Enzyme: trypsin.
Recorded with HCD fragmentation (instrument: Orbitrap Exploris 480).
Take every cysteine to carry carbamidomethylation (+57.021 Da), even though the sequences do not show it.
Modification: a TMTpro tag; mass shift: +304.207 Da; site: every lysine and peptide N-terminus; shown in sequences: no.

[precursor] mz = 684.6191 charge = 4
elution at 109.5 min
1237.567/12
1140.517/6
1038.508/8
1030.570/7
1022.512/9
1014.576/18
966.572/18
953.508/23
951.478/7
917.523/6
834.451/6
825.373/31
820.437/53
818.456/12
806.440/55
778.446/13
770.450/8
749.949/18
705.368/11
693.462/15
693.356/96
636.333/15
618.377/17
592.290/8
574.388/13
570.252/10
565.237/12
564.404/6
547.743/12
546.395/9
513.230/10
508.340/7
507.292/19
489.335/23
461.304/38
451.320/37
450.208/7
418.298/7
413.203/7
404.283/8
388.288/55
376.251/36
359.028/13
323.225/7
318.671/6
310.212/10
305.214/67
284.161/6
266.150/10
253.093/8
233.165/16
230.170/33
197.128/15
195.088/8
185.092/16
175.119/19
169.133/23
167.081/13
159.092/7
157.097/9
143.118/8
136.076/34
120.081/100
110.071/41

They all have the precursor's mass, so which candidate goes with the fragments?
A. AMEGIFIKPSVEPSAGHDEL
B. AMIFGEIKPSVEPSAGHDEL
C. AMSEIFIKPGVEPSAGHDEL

A, sequence AMEGIFIKPSVEPSAGHDEL.

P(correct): 0.99
Annotation:
* 110.071 = imm H
* 120.081 = imm F
* 266.150 = int(PSV-H2O)
* 284.161 = int(PSV)
* 305.214 = whole tag
* 376.251 = b1
* 413.203 = int(PSVE)
* 450.208 = int(PSAGH)
* 507.292 = b2
* 513.230 = y4
* 565.237 = int(PSAGHD)
* 570.252 = y5
* 636.333 = b3
* 693.356 = b4
* 693.462 = int(FIK)
* 749.949 = b8^2+
* 778.446 = a5
* 806.440 = b5
* 825.373 = y8
* 953.508 = b6
* 1140.517 = y11
* 1237.567 = y12